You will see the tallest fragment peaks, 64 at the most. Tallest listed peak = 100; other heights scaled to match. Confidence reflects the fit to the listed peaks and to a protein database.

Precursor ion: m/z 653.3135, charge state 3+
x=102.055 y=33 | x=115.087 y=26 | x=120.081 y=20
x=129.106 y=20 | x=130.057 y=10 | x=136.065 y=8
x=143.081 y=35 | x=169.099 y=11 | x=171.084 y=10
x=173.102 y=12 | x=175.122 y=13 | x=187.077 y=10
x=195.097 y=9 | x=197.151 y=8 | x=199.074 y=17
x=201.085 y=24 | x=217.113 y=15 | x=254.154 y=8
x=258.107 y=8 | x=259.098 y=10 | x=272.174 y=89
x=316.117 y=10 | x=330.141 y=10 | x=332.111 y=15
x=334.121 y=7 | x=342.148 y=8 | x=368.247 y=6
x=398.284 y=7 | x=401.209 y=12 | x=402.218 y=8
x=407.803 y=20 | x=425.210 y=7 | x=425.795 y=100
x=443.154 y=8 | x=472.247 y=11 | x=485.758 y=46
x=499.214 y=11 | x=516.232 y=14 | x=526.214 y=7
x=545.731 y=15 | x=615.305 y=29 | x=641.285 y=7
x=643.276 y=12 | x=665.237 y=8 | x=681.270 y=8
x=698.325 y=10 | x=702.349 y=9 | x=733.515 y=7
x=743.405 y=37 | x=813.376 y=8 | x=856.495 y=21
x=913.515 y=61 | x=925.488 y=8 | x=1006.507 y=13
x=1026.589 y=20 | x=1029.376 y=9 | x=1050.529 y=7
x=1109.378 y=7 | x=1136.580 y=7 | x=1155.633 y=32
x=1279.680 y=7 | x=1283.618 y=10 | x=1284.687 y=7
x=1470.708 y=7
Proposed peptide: AAESEDAEELGIKVDEPR, near certain
Precursor error: -4.6 ppm
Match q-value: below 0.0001
From protein: UPF0182 protein Cgl0786/cg0896 (Cgl0786, Q8NS93)
Order taken from the database: E3-A7
Annotated peaks: 102.06 [Imm-E]; 115.09 [a2]; 143.08 [b2]; 175.12 [y1]; 272.17 [y2]; 332.11 [SED internal]; 401.21 [y3]; 499.21 [y4-NH3]; 516.23 [y4]; 615.31 [y5]; 743.41 [y6]; 856.50 [y7]; 913.52 [y8]; 1026.59 [y9]; 1155.63 [y10]; 1284.69 [y11]

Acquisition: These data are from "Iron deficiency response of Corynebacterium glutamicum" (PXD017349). The sample analysed here came from Corynebacterium glutamicum ATCC 13032. Conditions of this sample: strain: ATCC 13032; genotype: wild type; material: cells; medium: glucose minimal medium; time: late exponential phase; treatment: regular iron; dose: 36 µM iron. Proteins were proteolysed with trypsin. Mass spectrometer used: TripleTOF 6600.